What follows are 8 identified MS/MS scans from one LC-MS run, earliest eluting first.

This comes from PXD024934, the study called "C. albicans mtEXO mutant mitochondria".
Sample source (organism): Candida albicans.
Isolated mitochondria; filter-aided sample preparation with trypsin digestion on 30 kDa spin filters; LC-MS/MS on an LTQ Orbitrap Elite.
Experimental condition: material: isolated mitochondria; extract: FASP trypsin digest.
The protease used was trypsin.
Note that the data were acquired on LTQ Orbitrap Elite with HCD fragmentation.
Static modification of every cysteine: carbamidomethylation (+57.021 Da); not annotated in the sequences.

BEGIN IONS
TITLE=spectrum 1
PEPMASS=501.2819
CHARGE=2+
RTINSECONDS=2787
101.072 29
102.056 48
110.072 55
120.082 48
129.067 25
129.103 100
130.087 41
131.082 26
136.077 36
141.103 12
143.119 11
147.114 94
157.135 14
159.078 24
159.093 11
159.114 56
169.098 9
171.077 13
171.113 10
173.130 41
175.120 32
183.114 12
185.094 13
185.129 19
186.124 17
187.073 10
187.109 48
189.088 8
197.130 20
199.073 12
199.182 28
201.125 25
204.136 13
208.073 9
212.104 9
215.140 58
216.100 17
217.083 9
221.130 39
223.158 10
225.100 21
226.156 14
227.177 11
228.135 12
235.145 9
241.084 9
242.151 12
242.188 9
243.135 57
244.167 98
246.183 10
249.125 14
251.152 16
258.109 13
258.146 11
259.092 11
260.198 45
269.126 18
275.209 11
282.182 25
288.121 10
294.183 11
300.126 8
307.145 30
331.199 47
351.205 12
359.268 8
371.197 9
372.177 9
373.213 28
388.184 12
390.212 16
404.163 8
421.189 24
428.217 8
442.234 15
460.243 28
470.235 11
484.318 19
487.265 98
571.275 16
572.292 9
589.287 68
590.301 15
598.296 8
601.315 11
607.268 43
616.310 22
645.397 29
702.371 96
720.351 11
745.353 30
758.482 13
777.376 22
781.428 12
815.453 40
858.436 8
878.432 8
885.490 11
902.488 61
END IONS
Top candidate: VSIIEESPK, 99%
Backbone bonds with an ion: 8 of 8; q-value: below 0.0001; Source protein: Alpha-1,4 glucan phosphorylase (GPH1, A0A1D8PQQ3)
Explained peaks: 147.114 y1, 244.167 y2, 331.199 y3, 460.243 y4, 589.287 y5, 702.371 y6, 815.453 y7, 902.488 y8, 187.109 b2, 129.103 y1-H2O, 130.087 y1-NH3, 226.156 y2-H2O, 442.234 y4-H2O, 571.275 y5-H2O, 169.098 b2-H2O, 282.182 b3-H2O, 159.114 a2, 372.177 int(IEE), 102.056 imm E

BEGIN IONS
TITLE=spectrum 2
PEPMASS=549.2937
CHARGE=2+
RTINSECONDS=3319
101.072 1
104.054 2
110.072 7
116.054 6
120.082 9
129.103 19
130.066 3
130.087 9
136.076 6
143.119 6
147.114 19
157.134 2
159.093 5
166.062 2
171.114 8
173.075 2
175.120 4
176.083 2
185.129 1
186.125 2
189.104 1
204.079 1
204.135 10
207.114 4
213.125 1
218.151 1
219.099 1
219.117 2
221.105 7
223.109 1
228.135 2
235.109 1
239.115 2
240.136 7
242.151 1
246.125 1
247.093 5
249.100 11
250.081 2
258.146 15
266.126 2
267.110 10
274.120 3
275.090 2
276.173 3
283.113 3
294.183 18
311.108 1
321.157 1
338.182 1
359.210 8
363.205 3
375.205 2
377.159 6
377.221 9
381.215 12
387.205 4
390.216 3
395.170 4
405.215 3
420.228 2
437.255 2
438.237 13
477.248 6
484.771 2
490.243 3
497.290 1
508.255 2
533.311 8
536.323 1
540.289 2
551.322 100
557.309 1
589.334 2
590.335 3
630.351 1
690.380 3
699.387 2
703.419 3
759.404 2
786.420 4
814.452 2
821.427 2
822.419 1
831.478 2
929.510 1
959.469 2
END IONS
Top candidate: EHQLISWGK, 99%
Backbone bonds with an ion: 8 of 8; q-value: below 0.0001; Source protein: Large ribosomal subunit protein uL2m (CAALFM_C300450CA, Q5A7P6)
Explained peaks: 147.114 y1, 204.135 y2, 390.216 y3, 477.248 y4, 590.335 y5, 703.419 y6, 831.478 y7, 484.771 y8++, 267.110 b2, 395.170 b3, 508.255 b4, 129.103 y1-H2O, 130.087 y1-NH3, 186.125 y2-H2O, 814.452 y7-NH3, 249.100 b2-H2O, 377.159 b3-H2O, 490.243 b4-H2O, 239.115 a2, 540.289 precursor-H2O++, 387.205 int(ISW), 101.072 imm Q, 110.072 imm H, 159.093 imm W

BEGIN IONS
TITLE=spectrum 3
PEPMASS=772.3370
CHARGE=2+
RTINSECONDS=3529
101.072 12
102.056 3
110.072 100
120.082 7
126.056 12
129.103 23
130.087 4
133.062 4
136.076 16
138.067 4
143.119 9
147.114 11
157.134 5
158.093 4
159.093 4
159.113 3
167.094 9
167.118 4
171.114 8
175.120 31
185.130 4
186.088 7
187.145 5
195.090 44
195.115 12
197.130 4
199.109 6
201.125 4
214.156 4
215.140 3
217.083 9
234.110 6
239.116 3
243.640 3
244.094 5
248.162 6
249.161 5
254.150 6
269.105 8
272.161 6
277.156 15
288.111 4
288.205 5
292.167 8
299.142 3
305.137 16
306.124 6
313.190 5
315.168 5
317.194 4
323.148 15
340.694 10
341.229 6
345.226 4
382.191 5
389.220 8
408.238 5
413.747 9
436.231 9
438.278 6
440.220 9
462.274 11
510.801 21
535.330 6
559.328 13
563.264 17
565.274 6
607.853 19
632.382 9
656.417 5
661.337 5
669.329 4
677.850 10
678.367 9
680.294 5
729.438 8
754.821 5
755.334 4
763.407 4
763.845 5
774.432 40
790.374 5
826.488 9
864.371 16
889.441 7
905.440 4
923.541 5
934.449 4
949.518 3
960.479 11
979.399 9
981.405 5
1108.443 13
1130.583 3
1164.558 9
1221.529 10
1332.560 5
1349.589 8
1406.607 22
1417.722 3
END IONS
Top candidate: HGQIEDWDQMER, 99%
Backbone bonds with an ion: 8 of 11; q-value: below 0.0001; Source protein: Actin-related protein 3 (ARP3, Q59Z11)
Explained peaks: 175.120 y1, 563.264 y4, 864.371 y6, 979.399 y7, 1108.443 y8, 1221.529 y9, 1349.589 y10, 1406.607 y11, 195.090 b2, 323.148 b3, 436.231 b4, 565.274 b5, 981.405 b8, 158.093 y1-NH3, 1332.560 y10-NH3, 305.137 b3-H2O, 306.124 b3-NH3, 167.094 a2, 408.238 a4, 101.072 imm Q, 102.056 imm E, 110.072 imm H, 159.093 imm W

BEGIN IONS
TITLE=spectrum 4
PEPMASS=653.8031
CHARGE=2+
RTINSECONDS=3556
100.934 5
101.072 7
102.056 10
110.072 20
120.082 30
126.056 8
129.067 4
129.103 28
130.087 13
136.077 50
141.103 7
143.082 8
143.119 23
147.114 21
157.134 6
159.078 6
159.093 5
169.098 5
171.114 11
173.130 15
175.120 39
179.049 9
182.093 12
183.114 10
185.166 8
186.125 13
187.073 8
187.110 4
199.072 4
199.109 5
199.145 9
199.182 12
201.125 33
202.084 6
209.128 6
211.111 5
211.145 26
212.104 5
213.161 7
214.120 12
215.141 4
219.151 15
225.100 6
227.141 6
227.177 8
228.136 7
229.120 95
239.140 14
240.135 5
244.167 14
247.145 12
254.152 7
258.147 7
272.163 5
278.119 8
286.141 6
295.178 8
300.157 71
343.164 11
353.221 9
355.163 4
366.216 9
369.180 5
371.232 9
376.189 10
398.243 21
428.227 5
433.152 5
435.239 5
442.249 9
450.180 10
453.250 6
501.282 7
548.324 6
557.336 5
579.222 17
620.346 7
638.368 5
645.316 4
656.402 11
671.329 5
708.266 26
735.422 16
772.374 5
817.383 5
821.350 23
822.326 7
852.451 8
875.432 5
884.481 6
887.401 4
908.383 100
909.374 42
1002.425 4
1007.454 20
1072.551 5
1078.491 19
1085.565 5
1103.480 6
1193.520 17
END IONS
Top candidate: IDAVSLEECDR, 99%
Backbone bonds with an ion: 9 of 10; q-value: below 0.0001; Source protein: Ribosome-interacting GTPase 2 (CAALFM_C504900CA, Q5AK43)
Explained peaks: 175.120 y1, 450.180 y3, 579.222 y4, 708.266 y5, 821.350 y6, 908.383 y7, 1007.454 y8, 1078.491 y9, 1193.520 y10, 229.120 b2, 300.157 b3, 433.152 y3-NH3, 211.111 b2-H2O, 201.125 a2, 272.163 a3, 240.135 int(AVS-H2O), 258.147 int(AVS), 286.141 int(DAV), 371.232 int(AVSL), 102.056 imm E

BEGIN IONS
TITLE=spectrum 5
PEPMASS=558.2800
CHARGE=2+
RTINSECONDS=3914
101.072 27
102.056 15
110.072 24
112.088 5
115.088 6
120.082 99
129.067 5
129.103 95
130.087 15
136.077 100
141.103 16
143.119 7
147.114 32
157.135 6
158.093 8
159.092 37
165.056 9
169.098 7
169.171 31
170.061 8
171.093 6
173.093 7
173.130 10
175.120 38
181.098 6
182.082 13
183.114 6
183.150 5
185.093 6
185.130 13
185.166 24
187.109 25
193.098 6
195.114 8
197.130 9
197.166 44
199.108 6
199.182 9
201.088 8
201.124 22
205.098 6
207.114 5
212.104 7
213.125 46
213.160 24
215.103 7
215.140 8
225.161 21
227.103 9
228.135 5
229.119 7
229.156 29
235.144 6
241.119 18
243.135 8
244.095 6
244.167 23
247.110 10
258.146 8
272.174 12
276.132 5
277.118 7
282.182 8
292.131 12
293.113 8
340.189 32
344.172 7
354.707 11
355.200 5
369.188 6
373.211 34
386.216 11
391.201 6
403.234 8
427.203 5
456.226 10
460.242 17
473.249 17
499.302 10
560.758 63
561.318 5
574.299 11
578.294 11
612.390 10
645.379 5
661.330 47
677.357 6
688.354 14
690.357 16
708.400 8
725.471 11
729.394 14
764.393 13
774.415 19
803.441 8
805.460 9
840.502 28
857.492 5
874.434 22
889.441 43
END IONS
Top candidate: FGFSVSNTTR, 90%
Backbone bonds with an ion: 5 of 9; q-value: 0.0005; Source protein: Guanylate kinase (GUK1, A0A1D8PNS0)
Explained peaks: 175.120 y1, 578.294 y5, 677.357 y6, 764.393 y7, 205.098 b2, 158.093 y1-NH3, 473.249 y4-H2O, 112.088 imm R-NH3, 120.082 imm F
Further peaks fit a co-eluting peptide: FKDLLLPNR, charge 2, m/z 558.34; its peaks: 386.216 y3, 391.201 b3, 499.302 y4, 612.390 y5, 725.471 y6, 840.502 y7

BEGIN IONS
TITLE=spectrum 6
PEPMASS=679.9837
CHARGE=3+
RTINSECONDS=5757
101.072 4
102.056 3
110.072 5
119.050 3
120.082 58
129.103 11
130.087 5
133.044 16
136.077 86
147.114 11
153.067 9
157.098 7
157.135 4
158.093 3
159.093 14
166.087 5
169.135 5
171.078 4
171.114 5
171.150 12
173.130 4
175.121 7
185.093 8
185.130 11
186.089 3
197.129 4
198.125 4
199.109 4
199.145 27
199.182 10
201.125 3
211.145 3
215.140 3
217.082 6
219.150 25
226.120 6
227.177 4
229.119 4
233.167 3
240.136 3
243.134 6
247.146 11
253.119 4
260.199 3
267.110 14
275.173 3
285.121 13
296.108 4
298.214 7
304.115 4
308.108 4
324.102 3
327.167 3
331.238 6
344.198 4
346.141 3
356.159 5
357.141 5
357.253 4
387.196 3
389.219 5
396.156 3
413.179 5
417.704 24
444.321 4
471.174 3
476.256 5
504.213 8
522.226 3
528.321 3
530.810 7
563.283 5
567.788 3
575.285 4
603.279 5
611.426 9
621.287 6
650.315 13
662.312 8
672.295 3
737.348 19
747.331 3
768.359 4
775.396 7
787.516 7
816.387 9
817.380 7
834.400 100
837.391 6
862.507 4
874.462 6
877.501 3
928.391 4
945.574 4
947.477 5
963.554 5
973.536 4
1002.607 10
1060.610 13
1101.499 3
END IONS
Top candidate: FVSESAFCYLPSSSSNGAK, 99%
Backbone bonds with an ion: 12 of 18; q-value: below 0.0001; Source protein: Cytochrome b-c1 complex subunit 2, mitochondrial (QCR2, P83782)
Explained peaks: 147.114 y1, 275.173 y3, 389.219 y4, 563.283 y6, 650.315 y7, 737.348 y8, 834.400 y9, 417.704 y9++, 947.477 y10, 247.146 b2, 621.287 b6, 768.359 b7, 928.391 b8, 129.103 y1-H2O, 130.087 y1-NH3, 201.125 y2-NH3, 816.387 y9-H2O, 817.380 y9-NH3, 603.279 b6-H2O, 219.150 a2, 157.098 int(PS-CO), 185.093 int(PS), 211.145 int(LP), 217.082 int(SE), 296.108 int(CY-CO), 304.115 int(SES), 308.108 int(FC), 324.102 int(CY), 346.141 int(SSNG), 471.174 int(FCY), 102.056 imm E, 120.082 imm F, 133.044 imm C(cam), 136.077 imm Y

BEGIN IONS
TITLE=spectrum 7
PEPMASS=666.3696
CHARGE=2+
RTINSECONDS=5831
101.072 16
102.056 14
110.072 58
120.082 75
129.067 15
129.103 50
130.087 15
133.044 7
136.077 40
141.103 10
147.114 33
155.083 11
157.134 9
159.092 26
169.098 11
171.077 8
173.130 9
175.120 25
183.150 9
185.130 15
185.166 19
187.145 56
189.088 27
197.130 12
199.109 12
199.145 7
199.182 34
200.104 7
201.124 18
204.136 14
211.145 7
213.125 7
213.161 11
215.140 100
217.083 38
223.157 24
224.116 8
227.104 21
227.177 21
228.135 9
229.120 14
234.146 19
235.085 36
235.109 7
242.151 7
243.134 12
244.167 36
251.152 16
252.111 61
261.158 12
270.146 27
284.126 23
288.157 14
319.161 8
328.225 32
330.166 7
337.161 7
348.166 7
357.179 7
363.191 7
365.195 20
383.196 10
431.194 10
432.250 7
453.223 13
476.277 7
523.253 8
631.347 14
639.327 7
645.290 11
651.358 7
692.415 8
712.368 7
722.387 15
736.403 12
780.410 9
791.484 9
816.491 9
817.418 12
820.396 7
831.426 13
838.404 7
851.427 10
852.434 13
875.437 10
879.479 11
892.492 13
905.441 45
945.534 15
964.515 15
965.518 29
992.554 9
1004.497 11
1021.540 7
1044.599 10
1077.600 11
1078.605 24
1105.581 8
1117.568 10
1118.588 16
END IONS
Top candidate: TLIVPGEVFDNK, 99%
Backbone bonds with an ion: 6 of 11; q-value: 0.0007; Source protein: Aminotransferase class I/classII large domain-containing protein (CAALFM_CR00130CA, A0A1D8PRL8)
Explained peaks: 147.114 y1, 261.158 y2, 523.253 y4, 905.441 y8, 453.223 y8++, 215.140 b2, 328.225 b3, 129.103 y1-H2O, 130.087 y1-NH3, 197.130 b2-H2O, 187.145 a2, 284.126 int(PGE), 383.196 int(VPGE), 645.290 int(PGEVFD), 102.056 imm E, 120.082 imm F
Further peaks fit a co-eluting peptide: NHLLDATEIFR, charge 2, m/z 664.86; its peaks: 175.120 y1, 252.111 b2, 365.195 b3, 736.403 y6, 851.427 y7, 964.515 y8, 1077.600 y9

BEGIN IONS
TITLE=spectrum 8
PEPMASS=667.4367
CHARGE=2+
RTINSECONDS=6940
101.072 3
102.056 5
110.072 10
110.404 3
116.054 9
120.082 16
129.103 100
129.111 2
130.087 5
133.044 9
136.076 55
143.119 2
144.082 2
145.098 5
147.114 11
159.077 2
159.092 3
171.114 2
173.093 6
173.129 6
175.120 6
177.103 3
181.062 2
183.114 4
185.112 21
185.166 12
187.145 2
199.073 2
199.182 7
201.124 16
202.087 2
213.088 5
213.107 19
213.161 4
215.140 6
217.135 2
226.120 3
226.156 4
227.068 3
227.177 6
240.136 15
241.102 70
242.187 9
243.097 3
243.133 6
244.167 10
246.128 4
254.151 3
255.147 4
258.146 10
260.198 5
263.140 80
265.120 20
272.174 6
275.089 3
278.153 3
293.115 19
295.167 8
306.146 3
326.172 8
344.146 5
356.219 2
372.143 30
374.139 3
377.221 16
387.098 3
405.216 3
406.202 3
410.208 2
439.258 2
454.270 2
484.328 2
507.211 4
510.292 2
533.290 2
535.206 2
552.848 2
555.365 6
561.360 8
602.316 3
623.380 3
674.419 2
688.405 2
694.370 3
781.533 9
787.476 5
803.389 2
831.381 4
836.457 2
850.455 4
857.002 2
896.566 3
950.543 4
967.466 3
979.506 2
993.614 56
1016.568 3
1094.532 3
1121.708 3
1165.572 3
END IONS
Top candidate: VLKPDLLALVPR, 90%
Backbone bonds with an ion: 8 of 11; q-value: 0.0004; Source protein: Medium-chain fatty acid-CoA ligase (FAA21, A0A1D8PJI7)
Explained peaks: 175.120 y1, 272.174 y2, 484.328 y4, 555.365 y5, 781.533 y7, 896.566 y8, 993.614 y9, 1121.708 y10, 561.360 y10++, 213.161 b2, 255.147 y2-NH3, 552.848 y10-NH3++, 185.166 a2